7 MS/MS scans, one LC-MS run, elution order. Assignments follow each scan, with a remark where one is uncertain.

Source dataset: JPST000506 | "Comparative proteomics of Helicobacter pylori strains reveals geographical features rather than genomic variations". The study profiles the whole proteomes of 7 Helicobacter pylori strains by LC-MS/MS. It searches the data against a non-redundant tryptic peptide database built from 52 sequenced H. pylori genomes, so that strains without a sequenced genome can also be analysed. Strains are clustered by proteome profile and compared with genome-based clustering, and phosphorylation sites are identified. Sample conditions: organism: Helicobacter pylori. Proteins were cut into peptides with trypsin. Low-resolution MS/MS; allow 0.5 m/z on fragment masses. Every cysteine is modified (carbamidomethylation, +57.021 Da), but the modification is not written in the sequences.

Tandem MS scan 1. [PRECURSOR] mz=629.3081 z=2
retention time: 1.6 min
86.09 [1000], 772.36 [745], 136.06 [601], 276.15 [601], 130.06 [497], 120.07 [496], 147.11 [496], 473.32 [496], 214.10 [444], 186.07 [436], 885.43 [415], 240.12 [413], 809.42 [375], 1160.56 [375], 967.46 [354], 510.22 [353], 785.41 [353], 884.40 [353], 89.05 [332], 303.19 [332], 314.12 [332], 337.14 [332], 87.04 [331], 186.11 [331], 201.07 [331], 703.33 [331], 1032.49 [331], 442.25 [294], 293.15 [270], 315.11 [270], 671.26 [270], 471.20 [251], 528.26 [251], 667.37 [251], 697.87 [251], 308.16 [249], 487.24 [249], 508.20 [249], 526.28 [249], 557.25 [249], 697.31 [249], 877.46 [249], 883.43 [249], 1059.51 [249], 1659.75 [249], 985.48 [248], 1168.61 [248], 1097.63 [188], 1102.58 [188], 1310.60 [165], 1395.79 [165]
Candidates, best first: no peptide assigned
Observed mass: 1256.602 Da

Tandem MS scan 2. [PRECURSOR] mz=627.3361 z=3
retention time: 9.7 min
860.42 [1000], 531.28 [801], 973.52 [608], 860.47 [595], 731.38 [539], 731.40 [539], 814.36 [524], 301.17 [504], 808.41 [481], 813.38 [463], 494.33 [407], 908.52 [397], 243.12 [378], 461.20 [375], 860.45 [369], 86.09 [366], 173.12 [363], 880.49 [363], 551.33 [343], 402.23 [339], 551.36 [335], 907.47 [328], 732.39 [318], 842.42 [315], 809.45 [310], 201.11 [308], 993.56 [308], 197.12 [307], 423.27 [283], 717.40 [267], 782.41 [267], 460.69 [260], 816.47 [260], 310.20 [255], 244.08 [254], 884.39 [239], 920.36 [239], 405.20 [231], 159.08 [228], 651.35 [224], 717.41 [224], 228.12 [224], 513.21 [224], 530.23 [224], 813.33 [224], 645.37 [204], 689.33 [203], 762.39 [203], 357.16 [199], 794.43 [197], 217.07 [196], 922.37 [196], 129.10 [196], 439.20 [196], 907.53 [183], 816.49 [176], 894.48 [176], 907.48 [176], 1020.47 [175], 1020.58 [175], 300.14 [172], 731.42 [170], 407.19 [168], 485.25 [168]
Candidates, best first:
- PVLIAGPCVIESLENLR [90%]
Formula: C83H142N22O25S
Explained intensity: 37%
Bonds covered: 11 of 16
Observed mass: 1878.986 Da
Marked peaks: 402.23 y3, 531.28 y4, 731.38 y6, 860.42 y7, 973.52 y8, 842.42 y15++, 197.12 b2, 310.20 b3, 423.27 b4, 494.33 b5, 551.33 b6, 808.41 b8, 907.47 b9, 1020.47 b10, 513.21 y4-H2O, 405.20 b8++ or b4-H2O, 86.09 imm(L/I), 809.45 b8 isotope

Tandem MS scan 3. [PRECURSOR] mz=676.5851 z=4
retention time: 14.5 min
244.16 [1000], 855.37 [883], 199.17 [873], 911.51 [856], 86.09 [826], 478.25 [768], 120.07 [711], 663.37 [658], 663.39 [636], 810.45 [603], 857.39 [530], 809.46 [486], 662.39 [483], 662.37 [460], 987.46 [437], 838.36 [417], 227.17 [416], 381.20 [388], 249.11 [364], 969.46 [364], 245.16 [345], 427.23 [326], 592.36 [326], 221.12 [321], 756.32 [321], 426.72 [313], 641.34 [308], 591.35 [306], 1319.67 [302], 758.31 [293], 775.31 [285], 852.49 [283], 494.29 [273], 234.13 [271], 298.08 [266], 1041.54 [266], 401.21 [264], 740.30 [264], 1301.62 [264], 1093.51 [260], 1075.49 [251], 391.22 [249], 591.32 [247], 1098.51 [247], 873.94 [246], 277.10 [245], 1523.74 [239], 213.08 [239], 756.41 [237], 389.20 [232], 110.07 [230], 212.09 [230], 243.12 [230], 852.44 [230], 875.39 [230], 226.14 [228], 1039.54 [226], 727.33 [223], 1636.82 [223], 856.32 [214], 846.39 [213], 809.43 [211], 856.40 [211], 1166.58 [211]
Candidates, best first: not identified
Observed mass: 2702.311 Da

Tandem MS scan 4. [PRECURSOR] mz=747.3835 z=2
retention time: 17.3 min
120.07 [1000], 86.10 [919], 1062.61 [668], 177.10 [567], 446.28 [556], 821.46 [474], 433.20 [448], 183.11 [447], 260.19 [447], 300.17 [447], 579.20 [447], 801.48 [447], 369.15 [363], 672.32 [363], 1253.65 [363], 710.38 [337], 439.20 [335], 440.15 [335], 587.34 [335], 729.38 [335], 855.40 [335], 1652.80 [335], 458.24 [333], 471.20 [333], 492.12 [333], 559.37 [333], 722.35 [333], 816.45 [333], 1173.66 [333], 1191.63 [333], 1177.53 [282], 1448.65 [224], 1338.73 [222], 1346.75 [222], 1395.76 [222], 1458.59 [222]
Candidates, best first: no peptide assigned
Observed mass: 1492.752 Da

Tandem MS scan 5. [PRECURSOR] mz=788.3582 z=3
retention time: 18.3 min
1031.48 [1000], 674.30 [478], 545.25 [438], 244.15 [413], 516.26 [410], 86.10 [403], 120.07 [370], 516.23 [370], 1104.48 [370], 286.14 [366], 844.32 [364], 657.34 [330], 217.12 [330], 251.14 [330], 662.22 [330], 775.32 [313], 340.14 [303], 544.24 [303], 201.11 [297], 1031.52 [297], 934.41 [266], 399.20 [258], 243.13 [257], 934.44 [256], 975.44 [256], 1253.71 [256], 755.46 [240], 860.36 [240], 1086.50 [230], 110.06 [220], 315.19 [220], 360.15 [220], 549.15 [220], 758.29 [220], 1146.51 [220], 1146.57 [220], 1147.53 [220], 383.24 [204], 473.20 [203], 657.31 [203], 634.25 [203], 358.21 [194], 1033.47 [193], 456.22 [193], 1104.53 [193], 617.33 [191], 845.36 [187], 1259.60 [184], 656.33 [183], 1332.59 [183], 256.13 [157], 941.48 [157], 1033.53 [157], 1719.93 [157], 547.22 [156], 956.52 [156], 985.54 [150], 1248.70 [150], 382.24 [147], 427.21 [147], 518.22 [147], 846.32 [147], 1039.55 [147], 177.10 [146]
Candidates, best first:
- DPNNGYISLEIDPFLEDDAPK picked at isotope +1 [90%]
Formula: C105H156N24O38
Explained intensity: 36%
Bonds covered: 8 of 20
Observed mass: 2362.053 Da (M+1 peak)
Marked peaks: 244.15 y2, 315.19 y3, 545.25 y5, 674.30 y6, 934.41 y8, 1031.48 y9, 516.26 y9++, 1146.51 y10, 1259.60 y11, 656.33 y6-H2O, 844.32 b8-NH3, 956.52 b9-H2O, 1086.50 b10-NH3, 657.34 b12-H2O++, 86.10 imm(L/I), 120.07 imm(F), 845.36 b8-NH3 isotope

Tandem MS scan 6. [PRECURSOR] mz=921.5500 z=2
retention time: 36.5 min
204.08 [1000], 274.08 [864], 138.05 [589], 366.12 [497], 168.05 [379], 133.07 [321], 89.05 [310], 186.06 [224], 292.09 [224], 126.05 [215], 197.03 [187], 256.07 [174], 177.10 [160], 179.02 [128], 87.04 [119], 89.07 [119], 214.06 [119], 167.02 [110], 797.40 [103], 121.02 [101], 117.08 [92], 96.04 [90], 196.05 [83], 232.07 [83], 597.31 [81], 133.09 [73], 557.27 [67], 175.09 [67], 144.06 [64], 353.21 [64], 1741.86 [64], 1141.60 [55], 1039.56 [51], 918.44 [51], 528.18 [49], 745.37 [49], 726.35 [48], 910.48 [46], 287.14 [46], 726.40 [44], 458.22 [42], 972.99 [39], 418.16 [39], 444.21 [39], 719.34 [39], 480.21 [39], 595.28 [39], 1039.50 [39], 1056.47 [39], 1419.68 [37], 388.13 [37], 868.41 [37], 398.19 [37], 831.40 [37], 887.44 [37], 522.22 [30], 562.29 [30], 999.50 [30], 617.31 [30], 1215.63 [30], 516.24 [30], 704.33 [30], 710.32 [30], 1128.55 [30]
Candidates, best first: not identified
Observed mass: 1841.085 Da

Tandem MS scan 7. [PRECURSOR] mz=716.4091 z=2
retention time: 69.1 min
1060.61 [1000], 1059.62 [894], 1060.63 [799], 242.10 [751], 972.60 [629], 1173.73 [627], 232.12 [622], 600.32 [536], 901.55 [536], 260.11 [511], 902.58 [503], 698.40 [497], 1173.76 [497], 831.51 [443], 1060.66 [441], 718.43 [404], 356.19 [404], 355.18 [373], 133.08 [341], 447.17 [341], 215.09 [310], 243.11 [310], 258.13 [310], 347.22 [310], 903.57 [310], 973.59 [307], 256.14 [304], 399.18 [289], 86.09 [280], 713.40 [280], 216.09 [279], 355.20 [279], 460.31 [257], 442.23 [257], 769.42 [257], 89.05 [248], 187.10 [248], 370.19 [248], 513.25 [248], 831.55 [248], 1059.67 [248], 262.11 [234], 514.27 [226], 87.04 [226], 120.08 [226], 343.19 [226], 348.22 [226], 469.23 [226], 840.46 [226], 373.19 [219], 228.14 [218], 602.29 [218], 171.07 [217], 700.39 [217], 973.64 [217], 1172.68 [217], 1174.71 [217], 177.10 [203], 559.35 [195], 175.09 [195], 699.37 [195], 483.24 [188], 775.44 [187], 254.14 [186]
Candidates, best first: no peptide assigned
Observed mass: 1430.804 Da